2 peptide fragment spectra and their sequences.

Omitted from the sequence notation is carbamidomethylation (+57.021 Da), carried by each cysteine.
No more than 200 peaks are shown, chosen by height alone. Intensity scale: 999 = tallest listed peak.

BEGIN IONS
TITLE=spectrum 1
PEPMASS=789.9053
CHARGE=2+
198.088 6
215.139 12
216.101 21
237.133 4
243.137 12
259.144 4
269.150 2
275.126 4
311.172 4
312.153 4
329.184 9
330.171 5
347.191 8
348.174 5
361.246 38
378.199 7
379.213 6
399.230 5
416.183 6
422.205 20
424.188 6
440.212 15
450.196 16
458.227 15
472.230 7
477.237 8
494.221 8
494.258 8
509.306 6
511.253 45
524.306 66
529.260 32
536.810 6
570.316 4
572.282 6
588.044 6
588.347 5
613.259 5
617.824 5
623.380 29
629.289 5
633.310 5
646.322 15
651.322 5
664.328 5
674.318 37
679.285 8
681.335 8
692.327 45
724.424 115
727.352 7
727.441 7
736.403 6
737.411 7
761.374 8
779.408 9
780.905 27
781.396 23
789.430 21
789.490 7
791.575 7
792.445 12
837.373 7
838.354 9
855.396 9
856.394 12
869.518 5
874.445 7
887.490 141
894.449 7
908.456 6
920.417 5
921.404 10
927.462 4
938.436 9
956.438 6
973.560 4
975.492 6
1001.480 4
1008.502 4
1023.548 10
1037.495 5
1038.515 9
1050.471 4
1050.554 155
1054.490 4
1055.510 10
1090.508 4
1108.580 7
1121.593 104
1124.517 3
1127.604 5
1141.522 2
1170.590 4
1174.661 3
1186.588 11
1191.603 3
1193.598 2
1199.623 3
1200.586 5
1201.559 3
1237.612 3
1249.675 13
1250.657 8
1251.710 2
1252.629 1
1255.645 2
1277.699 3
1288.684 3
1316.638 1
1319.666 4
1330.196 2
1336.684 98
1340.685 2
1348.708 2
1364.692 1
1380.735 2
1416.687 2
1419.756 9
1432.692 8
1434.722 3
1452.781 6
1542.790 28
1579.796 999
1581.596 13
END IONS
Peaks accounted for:
361.246 y2 +K[+86.0368]K
524.306 y3 +Y
623.380 y4 +V
724.424 y5 +T
887.490 y6 +Y
1050.554 y7 +Y
1121.593 y8 +A
1336.684 y10 +SQ
243.137 b2 +EI
330.171 b3 +S
458.227 b4 +Q
529.260 b5 +A
692.327 b6 +Y
855.396 b7 +Y
956.438 b8 +T
1055.510 b9 +V
1432.692 b11 +YK[+86.0368]
1319.666 y10-NH3
312.153 b3-H2O
440.212 b4-H2O
511.253 b5-H2O
674.318 b6-H2O
837.373 b7-H2O
838.354 b7-NH3
938.436 b8-H2O
1037.495 b9-H2O
1201.559 b10-NH3
215.139 a2
664.328 a6
780.905 precursor-H2O^2+
781.396 precursor-NH3^2+
198.088 internal-SQ-H2O
216.101 internal-SQ
311.172 internal-ISQ-H2O
329.184 internal-ISQ
Peptide call: EISQAYYTVYK[+86.0368]K - highly likely
Molecular formula: C74H111N15O23; Intensity explained: 42%; Source protein: Annexin A3 (Anxa3, O35639); Observed mass: 1577.796 Da

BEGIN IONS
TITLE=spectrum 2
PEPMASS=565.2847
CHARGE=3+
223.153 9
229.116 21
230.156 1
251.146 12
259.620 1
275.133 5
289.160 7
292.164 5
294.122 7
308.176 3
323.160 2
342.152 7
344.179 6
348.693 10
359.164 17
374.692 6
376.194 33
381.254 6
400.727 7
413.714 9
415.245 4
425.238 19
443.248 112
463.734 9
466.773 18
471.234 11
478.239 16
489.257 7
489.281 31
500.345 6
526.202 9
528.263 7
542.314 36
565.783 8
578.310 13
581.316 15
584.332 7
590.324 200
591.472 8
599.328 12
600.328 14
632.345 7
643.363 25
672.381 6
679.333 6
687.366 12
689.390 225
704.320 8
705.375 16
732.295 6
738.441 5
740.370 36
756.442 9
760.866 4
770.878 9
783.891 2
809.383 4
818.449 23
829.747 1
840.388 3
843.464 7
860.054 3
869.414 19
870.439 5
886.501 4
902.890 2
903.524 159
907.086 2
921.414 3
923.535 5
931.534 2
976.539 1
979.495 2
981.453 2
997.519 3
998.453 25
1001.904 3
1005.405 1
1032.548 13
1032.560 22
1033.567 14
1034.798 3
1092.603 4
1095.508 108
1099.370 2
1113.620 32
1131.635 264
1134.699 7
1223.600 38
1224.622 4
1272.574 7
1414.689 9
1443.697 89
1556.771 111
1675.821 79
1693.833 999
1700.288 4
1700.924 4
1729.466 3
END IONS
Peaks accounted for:
289.160 y4^2+
740.370 y5 +Y
869.414 y6 +E
998.453 y7 +E
1095.508 y8 +P
1223.600 y9 +K
1443.697 y11 +GY
1556.771 y12 +L
251.146 b2 +HL
471.234 b4 +GY
599.328 b5 +K
348.693 b6^2+ +P
581.316 b5-H2O
223.153 a2
1693.833 precursor
Peptide call: HLGYKPEEYK[+86.0368]MGR - highly likely
Molecular formula: C76H116N20O22S; Intensity explained: 47%; Source protein: Unconventional myosin-Ic (Myo1c, Q9WTI7); Observed mass: 1692.832 Da

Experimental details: This sample is of Mus musculus origin. Protein cleavage by trypsin. MS/MS acquired on timsTOF Pro. These are deconvoluted peaks, so an ion of higher charge, the precursor included, can appear at its 1+ m/z.